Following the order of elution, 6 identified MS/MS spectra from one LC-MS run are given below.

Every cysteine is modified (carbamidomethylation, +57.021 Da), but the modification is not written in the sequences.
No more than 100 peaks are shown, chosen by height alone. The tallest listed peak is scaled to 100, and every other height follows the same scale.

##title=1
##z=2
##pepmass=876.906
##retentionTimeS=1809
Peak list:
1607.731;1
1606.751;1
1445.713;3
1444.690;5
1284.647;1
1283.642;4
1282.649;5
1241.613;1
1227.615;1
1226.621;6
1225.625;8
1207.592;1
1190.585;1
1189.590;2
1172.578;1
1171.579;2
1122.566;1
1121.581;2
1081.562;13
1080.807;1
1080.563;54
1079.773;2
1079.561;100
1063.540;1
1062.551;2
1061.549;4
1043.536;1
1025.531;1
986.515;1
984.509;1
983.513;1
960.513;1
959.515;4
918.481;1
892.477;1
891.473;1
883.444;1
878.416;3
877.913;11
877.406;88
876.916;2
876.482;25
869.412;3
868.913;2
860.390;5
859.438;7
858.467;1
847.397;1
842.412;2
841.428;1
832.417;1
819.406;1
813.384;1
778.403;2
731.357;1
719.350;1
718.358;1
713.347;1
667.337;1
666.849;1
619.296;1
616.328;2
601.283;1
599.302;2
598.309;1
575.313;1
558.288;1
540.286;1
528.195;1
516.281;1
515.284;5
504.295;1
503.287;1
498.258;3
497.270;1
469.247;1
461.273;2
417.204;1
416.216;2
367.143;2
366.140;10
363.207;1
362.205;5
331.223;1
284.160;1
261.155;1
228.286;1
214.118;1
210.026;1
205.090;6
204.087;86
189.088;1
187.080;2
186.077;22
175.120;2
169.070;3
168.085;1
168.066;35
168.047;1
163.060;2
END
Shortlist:
1. STIN[Glycan:HexNAc2Hex2Fuc1]VTNK [90%]
Intensity explained: 64%
Annotation: 261.155 y2, 362.205 y3, 461.273 y4, 575.313 y5, 416.216 b4, 515.284 b5, 616.328 b6, 498.258 b5-NH3, 599.302 b6-NH3, 168.066 HexNAc-2H2O oxonium, 186.077 HexNAc-H2O oxonium, 204.087 HexNAc oxonium, 366.140 HexHexNAc oxonium, 528.195 Hex2HexNAc oxonium, 1079.561 Y1, 1225.625 Y1+Fuc, 1282.649 Y2, 1444.690 Y3, 1606.751 Y4, 214.118 internal NV, 169.070 HexNAc-2H2O oxonium M+1, 187.080 HexNAc-H2O oxonium M+1, 205.090 HexNAc oxonium M+1, 363.207 y3 M+1, 367.143 HexHexNAc oxonium M+1, 1080.563 Y1 M+1, 1081.562 Y1 M+2, 1226.621 Y1+Fuc M+1, 1227.615 Y1+Fuc M+2, 1283.642 Y2 M+1, 1284.647 Y2 M+2

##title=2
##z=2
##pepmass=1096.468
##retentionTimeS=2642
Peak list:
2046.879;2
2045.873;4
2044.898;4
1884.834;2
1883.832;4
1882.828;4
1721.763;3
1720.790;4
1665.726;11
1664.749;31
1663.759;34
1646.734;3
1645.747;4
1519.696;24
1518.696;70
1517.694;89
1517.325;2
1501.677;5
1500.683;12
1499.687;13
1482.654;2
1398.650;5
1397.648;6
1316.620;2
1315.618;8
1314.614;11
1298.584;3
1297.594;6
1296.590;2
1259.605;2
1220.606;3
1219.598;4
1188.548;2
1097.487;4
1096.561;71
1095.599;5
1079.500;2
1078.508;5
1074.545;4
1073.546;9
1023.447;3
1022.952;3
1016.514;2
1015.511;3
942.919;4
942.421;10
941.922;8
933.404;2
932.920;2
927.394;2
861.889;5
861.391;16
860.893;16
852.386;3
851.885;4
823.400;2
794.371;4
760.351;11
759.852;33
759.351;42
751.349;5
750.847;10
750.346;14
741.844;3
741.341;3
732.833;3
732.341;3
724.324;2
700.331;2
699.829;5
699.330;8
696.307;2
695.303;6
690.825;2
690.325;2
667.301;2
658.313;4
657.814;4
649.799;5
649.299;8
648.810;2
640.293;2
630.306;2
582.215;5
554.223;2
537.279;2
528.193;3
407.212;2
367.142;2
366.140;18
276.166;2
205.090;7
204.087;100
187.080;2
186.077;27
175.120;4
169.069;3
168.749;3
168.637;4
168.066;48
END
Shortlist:
1. EEADHLVN[Glycan:HexNAc2Hex2Fuc1]MTR as its M+1 isotope [90%]
Intensity explained: 69%
Annotation: 175.120 y1, 276.166 y2, 407.212 y3, 582.215 b5, 695.303 b6, 794.371 b7, 554.223 a5, 168.066 HexNAc-2H2O oxonium, 186.077 HexNAc-H2O oxonium, 204.087 HexNAc oxonium, 366.140 HexHexNAc oxonium, 528.193 Hex2HexNAc oxonium, 657.814 Y0++, 759.351 Y1++, 860.893 Y2++, 941.922 Y3++, 1022.952 Y4++, 1314.614 Y0, 1517.694 Y1, 1663.759 Y1+Fuc, 1720.790 Y2, 1882.828 Y3, 2044.898 Y4, 169.069 HexNAc-2H2O oxonium M+1, 187.080 HexNAc-H2O oxonium M+1, 205.090 HexNAc oxonium M+1, 367.142 HexHexNAc oxonium M+1, 658.313 Y0++ M+1, 696.307 b6 M+1, 759.852 Y1++ M+1, 760.351 Y1++ M+2, 861.391 Y2++ M+1, 861.889 Y2++ M+2, 942.421 Y3++ M+1, 942.919 Y3++ M+2, 1023.447 Y4++ M+1, 1315.618 Y0 M+1, 1316.620 Y0 M+2, 1518.696 Y1 M+1, 1519.696 Y1 M+2, 1664.749 Y1+Fuc M+1, 1883.832 Y3 M+1, 1884.834 Y3 M+2

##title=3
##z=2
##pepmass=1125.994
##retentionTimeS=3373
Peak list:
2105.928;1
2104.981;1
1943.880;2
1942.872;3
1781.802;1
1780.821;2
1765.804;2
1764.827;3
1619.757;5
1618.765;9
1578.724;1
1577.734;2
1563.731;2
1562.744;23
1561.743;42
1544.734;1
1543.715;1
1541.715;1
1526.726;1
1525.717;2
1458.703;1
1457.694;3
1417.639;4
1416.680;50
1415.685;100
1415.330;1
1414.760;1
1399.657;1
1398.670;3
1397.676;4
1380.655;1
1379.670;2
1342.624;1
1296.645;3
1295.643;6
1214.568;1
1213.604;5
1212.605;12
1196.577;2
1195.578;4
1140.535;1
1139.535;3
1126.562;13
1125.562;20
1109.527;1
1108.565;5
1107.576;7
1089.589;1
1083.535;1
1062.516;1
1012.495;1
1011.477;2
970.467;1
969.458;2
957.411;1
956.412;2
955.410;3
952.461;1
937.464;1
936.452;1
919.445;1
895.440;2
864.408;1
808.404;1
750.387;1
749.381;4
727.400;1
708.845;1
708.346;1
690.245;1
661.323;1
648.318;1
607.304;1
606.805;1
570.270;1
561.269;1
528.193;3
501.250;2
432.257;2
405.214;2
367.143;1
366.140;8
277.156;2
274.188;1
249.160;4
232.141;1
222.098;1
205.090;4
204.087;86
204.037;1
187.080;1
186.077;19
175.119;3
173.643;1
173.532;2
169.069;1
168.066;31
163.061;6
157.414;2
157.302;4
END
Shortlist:
1. YLQFDN[Glycan:HexNAc2Hex3Fuc1]GTVR [90%]
Intensity explained: 73%
Annotation: 175.119 y1, 432.257 y4, 808.404 y7, 936.452 y8, 277.156 b2, 405.214 b3, 249.160 a2, 168.066 HexNAc-2H2O oxonium, 186.077 HexNAc-H2O oxonium, 204.087 HexNAc oxonium, 366.140 HexHexNAc oxonium, 528.193 Hex2HexNAc oxonium, 708.346 Y1++, 1212.605 Y0, 1415.685 Y1, 1561.743 Y1+Fuc, 1618.765 Y2, 1764.827 Y2+Fuc, 1780.821 Y3, 1942.872 Y4, 169.069 HexNAc-2H2O oxonium M+1, 187.080 HexNAc-H2O oxonium M+1, 205.090 HexNAc oxonium M+1, 367.143 HexHexNAc oxonium M+1, 708.845 Y1++ M+1, 1213.604 Y0 M+1, 1416.680 Y1 M+1, 1562.744 Y1+Fuc M+1, 1619.757 Y2 M+1, 1943.880 Y4 M+1

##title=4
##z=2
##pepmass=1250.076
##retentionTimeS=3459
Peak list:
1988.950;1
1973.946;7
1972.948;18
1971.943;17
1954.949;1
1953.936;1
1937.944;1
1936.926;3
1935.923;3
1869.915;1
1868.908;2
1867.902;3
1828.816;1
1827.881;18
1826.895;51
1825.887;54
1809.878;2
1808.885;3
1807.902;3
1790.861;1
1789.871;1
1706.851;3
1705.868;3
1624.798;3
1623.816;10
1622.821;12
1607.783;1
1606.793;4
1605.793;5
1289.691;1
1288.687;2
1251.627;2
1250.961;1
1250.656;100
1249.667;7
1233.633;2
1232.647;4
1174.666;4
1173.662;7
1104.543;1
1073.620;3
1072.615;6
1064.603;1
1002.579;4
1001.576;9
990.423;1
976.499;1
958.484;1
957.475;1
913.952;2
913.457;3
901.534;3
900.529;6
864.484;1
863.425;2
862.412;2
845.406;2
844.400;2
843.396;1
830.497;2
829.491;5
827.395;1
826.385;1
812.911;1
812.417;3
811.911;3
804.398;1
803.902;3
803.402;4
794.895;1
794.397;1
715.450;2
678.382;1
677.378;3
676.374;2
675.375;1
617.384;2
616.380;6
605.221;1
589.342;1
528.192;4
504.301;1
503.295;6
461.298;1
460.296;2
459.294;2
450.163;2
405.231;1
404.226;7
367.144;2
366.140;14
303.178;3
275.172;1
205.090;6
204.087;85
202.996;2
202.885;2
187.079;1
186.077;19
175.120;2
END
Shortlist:
1. YGN[Glycan:HexNAc2Hex2Fuc1]DTATANVIVTGAR [90%]
Intensity explained: 63%
Annotation: 175.120 y1, 303.178 y3, 404.226 y4, 503.295 y5, 616.380 y6, 715.450 y7, 829.491 y8, 900.529 y9, 1001.576 y10, 1072.615 y11, 1173.662 y12, 1288.687 y13, 450.163 b4, 605.221 b6-NH3, 990.423 b10-NH3, 186.077 HexNAc-H2O oxonium, 204.087 HexNAc oxonium, 366.140 HexHexNAc oxonium, 528.192 Hex2HexNAc oxonium, 811.911 Y0++, 913.457 Y1++, 1622.821 Y0, 1825.887 Y1, 1971.943 Y1+Fuc, 187.079 HexNAc-H2O oxonium M+1, 205.090 HexNAc oxonium M+1, 367.144 HexHexNAc oxonium M+1, 405.231 y4 M+1, 504.301 y5 M+1, 617.384 y6 M+1, 812.417 Y0++ M+1, 812.911 Y0++ M+2, 830.497 y8 M+1, 901.534 y9 M+1, 913.952 Y1++ M+1, 1002.579 y10 M+1, 1073.620 y11 M+1, 1174.666 y12 M+1, 1289.691 y13 M+1, 1623.816 Y0 M+1, 1826.895 Y1 M+1, 1972.948 Y1+Fuc M+1, 1973.946 Y1+Fuc M+2

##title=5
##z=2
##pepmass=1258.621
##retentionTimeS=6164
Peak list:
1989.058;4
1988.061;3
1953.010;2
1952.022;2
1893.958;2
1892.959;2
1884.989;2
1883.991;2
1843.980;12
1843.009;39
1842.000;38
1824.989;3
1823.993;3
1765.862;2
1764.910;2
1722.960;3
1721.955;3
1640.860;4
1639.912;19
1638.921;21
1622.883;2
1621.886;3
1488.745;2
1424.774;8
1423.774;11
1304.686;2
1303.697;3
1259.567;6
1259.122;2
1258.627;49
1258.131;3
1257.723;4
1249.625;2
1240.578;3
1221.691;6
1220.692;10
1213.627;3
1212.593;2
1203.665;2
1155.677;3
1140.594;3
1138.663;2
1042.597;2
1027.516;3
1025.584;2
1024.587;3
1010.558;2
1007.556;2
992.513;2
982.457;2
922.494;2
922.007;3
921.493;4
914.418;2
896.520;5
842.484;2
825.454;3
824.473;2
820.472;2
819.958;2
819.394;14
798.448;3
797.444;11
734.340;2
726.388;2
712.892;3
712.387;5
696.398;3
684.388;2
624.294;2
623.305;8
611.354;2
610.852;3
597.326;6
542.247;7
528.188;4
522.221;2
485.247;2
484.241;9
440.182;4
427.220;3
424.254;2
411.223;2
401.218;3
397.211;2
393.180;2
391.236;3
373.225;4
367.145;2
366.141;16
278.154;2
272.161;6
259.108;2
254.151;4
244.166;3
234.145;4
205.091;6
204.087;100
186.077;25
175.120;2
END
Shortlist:
1. LGTFPLN[Glycan:HexNAc2Hex2Fuc1]VTVISYSK as its M+1 isotope [90%]
Intensity explained: 71%
Annotation: 234.145 y2, 397.211 y3, 484.241 y4, 597.326 y5, 696.398 y6, 797.444 y7, 896.520 y8, 1010.558 y9, 1220.692 y11, 610.852 y11++, 684.388 y12++, 272.161 b3, 842.484 b8, 1042.597 b10, 1155.677 b11, 1203.665 y11-NH3, 254.151 b3-H2O, 401.218 b4-H2O, 726.388 b7-NH3, 824.473 b8-H2O, 825.454 b8-NH3, 1024.587 b10-H2O, 1138.663 b11-NH3, 244.166 a3, 186.077 HexNAc-H2O oxonium, 204.087 HexNAc oxonium, 366.141 HexHexNAc oxonium, 528.188 Hex2HexNAc oxonium, 819.958 Y0++, 921.493 Y1++, 1638.921 Y0, 1842.000 Y1, 1988.061 Y1+Fuc, 1258.131 prec++, 424.254 internal PLNV, 205.091 HexNAc oxonium M+1, 367.145 HexHexNAc oxonium M+1, 485.247 y4 M+1, 611.354 y11++ M+1, 798.448 y7 M+1, 1025.584 b10-H2O M+1, 1221.691 y11 M+1, 1258.627 prec++ M+1, 1259.122 prec++ M+2, 1639.912 Y0 M+1, 1843.009 Y1 M+1, 1989.058 Y1+Fuc M+1

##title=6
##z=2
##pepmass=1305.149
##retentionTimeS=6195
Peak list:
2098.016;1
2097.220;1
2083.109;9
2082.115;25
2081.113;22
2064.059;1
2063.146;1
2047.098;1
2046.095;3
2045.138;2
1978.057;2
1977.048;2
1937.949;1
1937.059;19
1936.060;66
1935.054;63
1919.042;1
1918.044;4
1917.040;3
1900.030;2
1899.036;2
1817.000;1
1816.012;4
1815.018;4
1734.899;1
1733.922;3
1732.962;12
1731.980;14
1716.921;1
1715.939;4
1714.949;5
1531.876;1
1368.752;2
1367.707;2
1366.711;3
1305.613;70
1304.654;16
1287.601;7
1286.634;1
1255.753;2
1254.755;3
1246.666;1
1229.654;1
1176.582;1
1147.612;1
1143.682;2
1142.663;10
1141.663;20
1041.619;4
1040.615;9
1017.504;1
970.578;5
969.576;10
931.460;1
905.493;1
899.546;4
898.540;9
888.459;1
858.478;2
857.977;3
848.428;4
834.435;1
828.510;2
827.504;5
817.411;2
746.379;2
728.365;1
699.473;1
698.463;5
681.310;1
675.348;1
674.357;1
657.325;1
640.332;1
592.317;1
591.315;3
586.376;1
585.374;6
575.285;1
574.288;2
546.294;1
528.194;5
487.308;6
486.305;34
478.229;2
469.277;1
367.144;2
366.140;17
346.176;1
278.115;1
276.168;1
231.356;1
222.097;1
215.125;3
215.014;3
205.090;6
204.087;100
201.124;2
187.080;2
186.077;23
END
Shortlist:
1. VTYN[Glycan:HexNAc2Hex2Fuc1]ITAAAELVPLTR as its M+1 isotope [90%]
Intensity explained: 75%
Annotation: 276.168 y2, 486.305 y4, 585.374 y5, 698.463 y6, 827.504 y7, 898.540 y8, 969.576 y9, 1040.615 y10, 1141.663 y11, 1254.755 y12, 201.124 b2, 478.229 b4, 591.315 b5, 834.435 b8, 1147.612 b11, 469.277 y4-NH3, 346.176 b3-H2O, 574.288 b5-NH3, 674.357 b6-H2O, 746.379 b7-NH3, 817.411 b8-NH3, 888.459 b9-NH3, 1017.504 b10-NH3, 1229.654 b12-NH3, 186.077 HexNAc-H2O oxonium, 204.087 HexNAc oxonium, 366.140 HexHexNAc oxonium, 528.194 Hex2HexNAc oxonium, 1731.980 Y0, 1935.054 Y1, 2081.113 Y1+Fuc, 1304.654 prec++, 278.115 internal YN, 187.080 HexNAc-H2O oxonium M+1, 205.090 HexNAc oxonium M+1, 367.144 HexHexNAc oxonium M+1, 487.308 y4 M+1, 586.376 y5 M+1, 592.317 b5 M+1, 828.510 y7 M+1, 899.546 y8 M+1, 970.578 y9 M+1, 1041.619 y10 M+1, 1142.663 y11 M+1, 1255.753 y12 M+1, 1936.060 Y1 M+1, 1937.059 Y1 M+2, 2082.115 Y1+Fuc M+1, 2083.109 Y1+Fuc M+2

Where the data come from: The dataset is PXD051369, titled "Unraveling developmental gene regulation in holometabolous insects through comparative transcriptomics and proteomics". Material from Bombyx mori was analysed. Proteolysis: trypsin. MS2 spectra: HCD, acquired on Orbitrap Exploris 480.